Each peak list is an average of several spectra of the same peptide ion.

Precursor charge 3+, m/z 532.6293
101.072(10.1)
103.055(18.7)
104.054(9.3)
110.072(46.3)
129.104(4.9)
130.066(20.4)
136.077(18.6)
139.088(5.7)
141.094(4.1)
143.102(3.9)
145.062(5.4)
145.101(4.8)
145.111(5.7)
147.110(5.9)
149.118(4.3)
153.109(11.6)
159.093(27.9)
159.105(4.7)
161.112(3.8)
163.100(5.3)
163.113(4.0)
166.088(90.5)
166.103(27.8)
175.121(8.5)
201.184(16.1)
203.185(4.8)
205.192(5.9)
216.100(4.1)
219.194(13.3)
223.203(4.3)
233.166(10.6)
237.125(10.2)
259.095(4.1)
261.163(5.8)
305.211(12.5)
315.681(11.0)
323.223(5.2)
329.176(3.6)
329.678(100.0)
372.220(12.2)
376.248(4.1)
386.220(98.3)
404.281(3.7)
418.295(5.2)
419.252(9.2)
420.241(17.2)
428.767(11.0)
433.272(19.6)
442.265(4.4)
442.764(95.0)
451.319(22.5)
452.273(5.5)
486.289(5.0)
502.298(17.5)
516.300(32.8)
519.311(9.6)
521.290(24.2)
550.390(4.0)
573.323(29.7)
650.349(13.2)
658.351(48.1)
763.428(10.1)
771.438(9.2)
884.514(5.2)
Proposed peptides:
1. (+304.21)-TDHILFIASGAF [99%]
Modifications: an iTRAQ 8-plex tag on the N-terminus
Chemical formula: C68[13C]7H114N17[15N]O20
Calculated monoisotopic mass: 1594.8662 Da
Share of listed intensity explained: 55%
Cleavages seen: 7 of 11
Residues the ladder does not order: T1-D2, I7-G10
Ions assigned: 110.072 = immonium H | 145.062 = internal-SG | 166.088 = y(1) | 216.100 = internal-ASG | 233.166 = internal-LF-CO | 237.125 = y(2) | 261.163 = internal-LF | 305.211 = tag ion | 329.678 = b(3)++ | 386.220 = b(4)++ | 442.764 = b(5)++ | 516.300 = b(6)++ | 521.290 = b(2) | 658.351 = b(3) | 771.438 = b(4) | 884.514 = b(5)

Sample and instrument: Sampled organism(s): Escherichia coli. For these spectra the fragmentation method was HCD.